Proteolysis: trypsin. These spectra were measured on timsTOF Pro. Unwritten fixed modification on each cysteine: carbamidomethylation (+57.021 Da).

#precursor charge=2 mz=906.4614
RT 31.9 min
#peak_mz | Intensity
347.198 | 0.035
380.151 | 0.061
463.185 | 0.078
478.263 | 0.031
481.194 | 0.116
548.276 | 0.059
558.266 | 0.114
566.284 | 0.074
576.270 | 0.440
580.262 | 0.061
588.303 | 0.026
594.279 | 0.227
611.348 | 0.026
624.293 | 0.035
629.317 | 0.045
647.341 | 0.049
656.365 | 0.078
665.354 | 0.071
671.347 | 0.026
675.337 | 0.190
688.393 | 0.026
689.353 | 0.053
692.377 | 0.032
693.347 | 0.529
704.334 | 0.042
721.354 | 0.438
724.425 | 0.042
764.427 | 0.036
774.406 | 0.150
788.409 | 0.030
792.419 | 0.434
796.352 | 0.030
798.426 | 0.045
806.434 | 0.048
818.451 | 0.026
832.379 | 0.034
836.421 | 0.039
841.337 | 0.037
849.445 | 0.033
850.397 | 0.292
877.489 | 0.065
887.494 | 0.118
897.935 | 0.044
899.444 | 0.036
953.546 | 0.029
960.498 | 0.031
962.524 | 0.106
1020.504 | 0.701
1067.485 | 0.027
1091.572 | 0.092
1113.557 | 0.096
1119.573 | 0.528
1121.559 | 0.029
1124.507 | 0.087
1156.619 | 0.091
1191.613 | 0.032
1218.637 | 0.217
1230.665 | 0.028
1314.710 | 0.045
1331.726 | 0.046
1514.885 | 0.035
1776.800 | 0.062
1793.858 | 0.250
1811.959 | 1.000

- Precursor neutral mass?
  That works out to 1810.908 Da: (m/z − 1.00728) × 2.

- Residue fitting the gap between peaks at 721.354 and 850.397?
  The residue matching the gap of 129.043 is glutamate (E), residue mass 129.043.

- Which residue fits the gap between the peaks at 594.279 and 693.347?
  With a residue mass of 99.068, valine (V) matches the gap of 99.068.

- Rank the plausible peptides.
  SEYTLVVLGEPNYAEK (confidence 99%)

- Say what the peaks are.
  1020.504 -> y9+, 693.347 -> b6+, 1119.573 -> y10+, 576.270 -> b5-H2O+, 721.354 -> y6+, 792.419 -> b7+, 850.397 -> y7+, 594.279 -> b5+, 1218.637 -> y11+, 675.337 -> b6-H2O+, 774.406 -> b7-H2O+, 887.494 -> b8-H2O+, 481.194 -> b4+, 962.524 -> b9+, 1091.572 -> b10+, 463.185 -> b4-H2O+, 566.284 -> a5+, 665.354 -> a6+, 380.151 -> b3+, 1331.726 -> y12+, 1314.710 -> y12-NH3+, 798.426 -> y14++, 704.334 -> y6-NH3+, 764.427 -> a7+, 624.293 -> y5+, 347.198 -> y3+, 832.379 -> y7-H2O+

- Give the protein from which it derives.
  beta-glucosidase (L916_13646, W2IIX8), residues 546 to 561 (shared; other genes: 5).

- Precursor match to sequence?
  Compared with the calculated m/z (906.4567), the error amounts to +5.2 ppm.

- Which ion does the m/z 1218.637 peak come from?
  The peak at m/z 1218.637 is y11+: the last 11 residues (VVLGEPNYAEK), charge 1+.

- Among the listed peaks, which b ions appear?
  b3, b4, b5, b6, b7, b9 and b10.